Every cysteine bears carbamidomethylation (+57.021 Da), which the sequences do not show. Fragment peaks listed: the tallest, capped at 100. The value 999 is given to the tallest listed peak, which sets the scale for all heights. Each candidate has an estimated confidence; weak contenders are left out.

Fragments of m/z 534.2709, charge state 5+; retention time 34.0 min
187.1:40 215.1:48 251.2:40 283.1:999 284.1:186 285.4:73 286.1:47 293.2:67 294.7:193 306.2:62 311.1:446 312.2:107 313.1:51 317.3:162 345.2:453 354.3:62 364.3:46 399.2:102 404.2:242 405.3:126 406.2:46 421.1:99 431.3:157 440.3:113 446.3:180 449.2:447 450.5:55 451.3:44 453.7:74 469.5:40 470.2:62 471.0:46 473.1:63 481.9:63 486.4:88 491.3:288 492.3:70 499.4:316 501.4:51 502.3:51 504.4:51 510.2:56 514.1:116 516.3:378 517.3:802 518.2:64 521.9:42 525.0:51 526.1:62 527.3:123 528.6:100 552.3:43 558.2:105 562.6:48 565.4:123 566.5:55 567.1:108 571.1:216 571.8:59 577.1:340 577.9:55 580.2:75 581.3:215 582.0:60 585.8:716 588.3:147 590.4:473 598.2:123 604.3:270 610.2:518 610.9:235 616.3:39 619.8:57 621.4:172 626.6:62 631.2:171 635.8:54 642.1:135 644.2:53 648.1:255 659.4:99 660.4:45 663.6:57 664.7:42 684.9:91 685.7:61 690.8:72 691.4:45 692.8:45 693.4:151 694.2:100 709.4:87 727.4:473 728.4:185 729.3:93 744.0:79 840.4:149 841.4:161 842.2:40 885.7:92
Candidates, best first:
#1 FYESAEIVELHHPNKVDAPSGTAR: confident, 99%
Mass error: +3.5 ppm; Explained intensity: 30%; Protein: 4-hydroxy-tetrahydrodipicolinate reductase (dapB, U1EUW9); Residues: 121-144; Species: Cutibacterium granulosum; Order not fixed by the main ion series: F1-Y2, E9-D17, G21-R24
What each peak is: 283.1 [a2]; 294.7 [y6++]; 311.1 [b2]; 404.2 [y4]; 440.3 [b3]; 491.3 [y5]; 492.3 [y5 isotope]; 527.3 [b4]; 577.1 [y16+++]; 588.3 [y6]; 598.2 [b5]; 610.2 [y17+++]; 659.4 [y7]; 660.4 [y7 isotope]; 709.4 [b6-H2O]; 727.4 [b6]; 840.4 [b7]

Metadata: The biological material was derived from Cutibacterium granulosum DSM 20700. For digestion, trypsin was used. Spectra from Orbitrap Fusion Lumos, fragmentation method CID. Expect fragment mass errors of up to 0.5 m/z.